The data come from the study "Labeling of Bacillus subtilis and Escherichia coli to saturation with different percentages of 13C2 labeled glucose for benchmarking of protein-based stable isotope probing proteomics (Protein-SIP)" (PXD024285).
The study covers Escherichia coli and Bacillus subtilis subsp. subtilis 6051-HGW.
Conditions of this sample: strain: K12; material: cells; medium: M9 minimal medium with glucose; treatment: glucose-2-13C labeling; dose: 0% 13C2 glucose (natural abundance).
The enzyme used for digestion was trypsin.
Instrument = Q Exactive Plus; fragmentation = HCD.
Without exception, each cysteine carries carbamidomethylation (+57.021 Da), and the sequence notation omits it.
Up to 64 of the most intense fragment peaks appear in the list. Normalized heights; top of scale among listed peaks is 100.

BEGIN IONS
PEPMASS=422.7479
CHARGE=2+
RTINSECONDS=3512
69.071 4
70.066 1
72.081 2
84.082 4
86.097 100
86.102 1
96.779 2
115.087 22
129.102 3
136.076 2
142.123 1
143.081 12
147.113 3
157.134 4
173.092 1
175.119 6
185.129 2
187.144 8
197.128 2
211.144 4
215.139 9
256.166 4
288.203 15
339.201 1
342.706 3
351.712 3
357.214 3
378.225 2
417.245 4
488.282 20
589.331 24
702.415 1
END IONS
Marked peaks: 86.097: immonium L/I | 115.087: a2 | 143.081: b2 | 157.134: internal-AI-CO | 173.092: internal-TA | 175.119: y1 | 185.129: internal-AI | 187.144: internal-IT-CO | 197.128: internal-IT-H2O | 215.139: internal-IT | 256.166: b3 | 288.203: y2 | 339.201: b4-H2O | 342.706: y6-H2O(2+) | 351.712: y6(2+) | 357.214: b4 | 378.225: y7-H2O(2+) | 417.245: y3 | 488.282: y4 | 589.331: y5 | 702.415: y6
Proposed peptides: {"AAITAEIR": "98%"}
Elemental formula: C36H65N11O12
Theoretical neutral mass: 843.4814 Da
Precursor error: -0.2 ppm
Intensity explained: 90%
Observed mass: 843.481 Da
Residues whose order the peaks leave open: none